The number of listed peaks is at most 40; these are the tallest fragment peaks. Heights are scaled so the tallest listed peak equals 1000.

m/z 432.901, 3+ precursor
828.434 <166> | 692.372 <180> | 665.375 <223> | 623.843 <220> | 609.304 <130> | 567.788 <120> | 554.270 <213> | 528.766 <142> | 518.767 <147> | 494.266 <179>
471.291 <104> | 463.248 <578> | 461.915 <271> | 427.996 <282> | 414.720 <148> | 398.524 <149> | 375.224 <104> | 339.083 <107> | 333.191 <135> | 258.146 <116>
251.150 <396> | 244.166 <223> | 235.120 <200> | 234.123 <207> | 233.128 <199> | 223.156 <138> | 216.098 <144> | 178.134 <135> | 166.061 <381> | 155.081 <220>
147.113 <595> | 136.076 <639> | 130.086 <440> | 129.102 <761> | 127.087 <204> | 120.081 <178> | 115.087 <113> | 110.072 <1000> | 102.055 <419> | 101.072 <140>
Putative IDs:
1) GPRQDPSAIVEK	very likely
Formula: C55H93N17O19; Monoisotopic mass: 1295.6834 Da; Intensity explained: 32%; Bonds covered: 4 of 11; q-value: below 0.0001; Protein: Tumor necrosis factor receptor superfamily member 21 (Tnfrsf21, Q9EPU5); Species: Mus musculus; Precursor neutral mass: 1295.681 Da; Order not shown by the fragments: G1-P2, R3-D5, P6-I9, V10-E11
Fragment ions:
- 147.113: y1
- 375.224: y3
- 155.081: b2
- 554.270: b5
- 129.102: y1-18
- 130.086: y1-17
- 258.146: y2-18
- 471.291: y4-17
- 127.087: a2
- 101.072: imm Q
- 102.055: imm E

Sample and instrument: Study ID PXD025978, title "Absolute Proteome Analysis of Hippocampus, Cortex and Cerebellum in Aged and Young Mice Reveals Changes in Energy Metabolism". Sample species: Mus musculus. Sample conditions: strain: C57BL/10J; extract: SDS lysate, MED FASP LysC and trypsin digest. Digestion: trypsin. MS/MS on Q Exactive HF, fragmentation by HCD.